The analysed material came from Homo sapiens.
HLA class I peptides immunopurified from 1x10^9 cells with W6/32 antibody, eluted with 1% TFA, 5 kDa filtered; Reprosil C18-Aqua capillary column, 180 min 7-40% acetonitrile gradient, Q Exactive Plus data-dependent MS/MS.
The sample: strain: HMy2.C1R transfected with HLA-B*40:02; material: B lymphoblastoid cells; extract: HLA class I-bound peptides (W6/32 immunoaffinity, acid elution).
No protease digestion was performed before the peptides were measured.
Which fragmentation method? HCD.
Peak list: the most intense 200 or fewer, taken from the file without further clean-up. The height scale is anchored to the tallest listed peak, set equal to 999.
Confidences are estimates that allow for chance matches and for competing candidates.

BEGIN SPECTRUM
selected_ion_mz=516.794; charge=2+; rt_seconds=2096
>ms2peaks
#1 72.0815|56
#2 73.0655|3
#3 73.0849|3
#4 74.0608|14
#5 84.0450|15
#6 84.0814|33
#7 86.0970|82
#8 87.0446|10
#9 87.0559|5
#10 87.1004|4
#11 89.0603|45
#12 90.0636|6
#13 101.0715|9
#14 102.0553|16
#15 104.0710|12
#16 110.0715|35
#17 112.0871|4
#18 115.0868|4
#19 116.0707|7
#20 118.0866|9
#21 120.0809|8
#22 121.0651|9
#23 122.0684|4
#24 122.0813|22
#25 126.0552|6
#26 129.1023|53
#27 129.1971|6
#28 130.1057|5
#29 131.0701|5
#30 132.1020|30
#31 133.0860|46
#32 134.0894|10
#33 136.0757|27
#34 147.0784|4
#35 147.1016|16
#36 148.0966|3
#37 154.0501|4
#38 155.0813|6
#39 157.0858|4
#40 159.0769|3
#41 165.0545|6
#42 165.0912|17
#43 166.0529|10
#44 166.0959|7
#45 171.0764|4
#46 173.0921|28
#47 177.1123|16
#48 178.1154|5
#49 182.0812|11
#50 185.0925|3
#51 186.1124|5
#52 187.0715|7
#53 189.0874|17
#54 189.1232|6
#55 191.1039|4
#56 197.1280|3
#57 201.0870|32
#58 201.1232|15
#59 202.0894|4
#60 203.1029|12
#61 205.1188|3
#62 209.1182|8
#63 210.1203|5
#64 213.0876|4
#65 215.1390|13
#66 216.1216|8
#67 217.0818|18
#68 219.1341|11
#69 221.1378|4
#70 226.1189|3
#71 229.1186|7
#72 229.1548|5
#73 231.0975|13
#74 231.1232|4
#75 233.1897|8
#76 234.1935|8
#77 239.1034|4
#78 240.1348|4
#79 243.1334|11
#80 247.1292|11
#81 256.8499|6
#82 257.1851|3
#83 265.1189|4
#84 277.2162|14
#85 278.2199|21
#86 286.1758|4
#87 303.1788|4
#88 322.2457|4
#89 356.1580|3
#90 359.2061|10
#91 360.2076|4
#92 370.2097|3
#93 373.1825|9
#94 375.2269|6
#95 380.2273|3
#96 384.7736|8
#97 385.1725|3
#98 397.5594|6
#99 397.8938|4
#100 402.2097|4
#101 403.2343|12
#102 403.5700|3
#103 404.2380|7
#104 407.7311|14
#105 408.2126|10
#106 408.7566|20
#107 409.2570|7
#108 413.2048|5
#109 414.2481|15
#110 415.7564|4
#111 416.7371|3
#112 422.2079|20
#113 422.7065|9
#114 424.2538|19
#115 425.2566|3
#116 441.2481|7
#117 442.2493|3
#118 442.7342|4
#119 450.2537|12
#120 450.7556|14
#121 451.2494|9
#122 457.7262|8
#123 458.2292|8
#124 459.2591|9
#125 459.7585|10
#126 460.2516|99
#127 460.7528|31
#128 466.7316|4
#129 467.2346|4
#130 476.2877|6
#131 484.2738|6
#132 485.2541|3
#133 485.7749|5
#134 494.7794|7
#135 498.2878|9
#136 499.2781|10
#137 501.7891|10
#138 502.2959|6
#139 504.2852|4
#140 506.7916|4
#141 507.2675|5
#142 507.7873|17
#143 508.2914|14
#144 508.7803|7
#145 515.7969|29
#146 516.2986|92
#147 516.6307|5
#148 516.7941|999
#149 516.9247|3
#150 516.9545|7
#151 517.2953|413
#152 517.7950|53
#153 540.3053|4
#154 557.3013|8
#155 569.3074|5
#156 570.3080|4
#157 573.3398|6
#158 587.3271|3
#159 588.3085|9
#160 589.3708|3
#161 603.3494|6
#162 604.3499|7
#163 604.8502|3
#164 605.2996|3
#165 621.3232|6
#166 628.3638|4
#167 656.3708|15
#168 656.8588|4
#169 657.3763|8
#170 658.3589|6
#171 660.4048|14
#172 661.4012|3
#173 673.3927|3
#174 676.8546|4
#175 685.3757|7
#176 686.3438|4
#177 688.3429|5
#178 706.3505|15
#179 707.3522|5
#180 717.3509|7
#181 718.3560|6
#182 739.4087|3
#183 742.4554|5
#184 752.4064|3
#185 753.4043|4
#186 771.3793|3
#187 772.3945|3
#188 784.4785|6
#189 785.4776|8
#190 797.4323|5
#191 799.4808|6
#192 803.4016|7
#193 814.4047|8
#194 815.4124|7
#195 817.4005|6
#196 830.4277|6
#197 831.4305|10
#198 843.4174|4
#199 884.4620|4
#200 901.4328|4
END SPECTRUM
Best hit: SERALTRSL [98%]
Modified residues: none
Formula: C42H77N15O15
Monoisotopic mass: 1031.5724 Da
Matched intensity: 53%
Backbone bonds with an ion: 7 of 8
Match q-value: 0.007
Protein match: A-kinase anchor protein 13 (AKAP13, Q12802)
Residues whose order the peaks leave open: S1-E2
Peak labels: Imm-T at 74.0608, Imm-E-H2O at 84.0450, Imm-L/I at 86.0970, Imm-L/I isotope at 87.1004, Imm-E at 102.0553, Imm-R-NH3 at 112.0871, y(1) at 132.1020, a(2) at 189.0874, y(2)-H2O at 201.1232, b(2) at 217.0818, y(2) at 219.1341, internal ALT at 286.1758, b(3)-NH3 at 356.1580, b(3) at 373.1825, b(7)++ at 407.7311, y(7)++ at 408.7566, y(7)++ isotope at 409.2570, b(8)-NH3++ at 442.7342, b(8)++ at 451.2494, y(4)-NH3 at 459.2591, y(4) at 476.2877, p-H2O++ at 507.7873, p-H2O++ isotope at 508.2914, p++ at 516.7941, p++ isotope at 517.2953, p++ 2nd isotope at 517.7950, b(5) at 557.3013, y(5) at 589.3708, b(6) at 658.3589, y(6) at 660.4048, b(7)-NH3 at 797.4323, y(7)-NH3 at 799.4808, b(8)-NH3 at 884.4620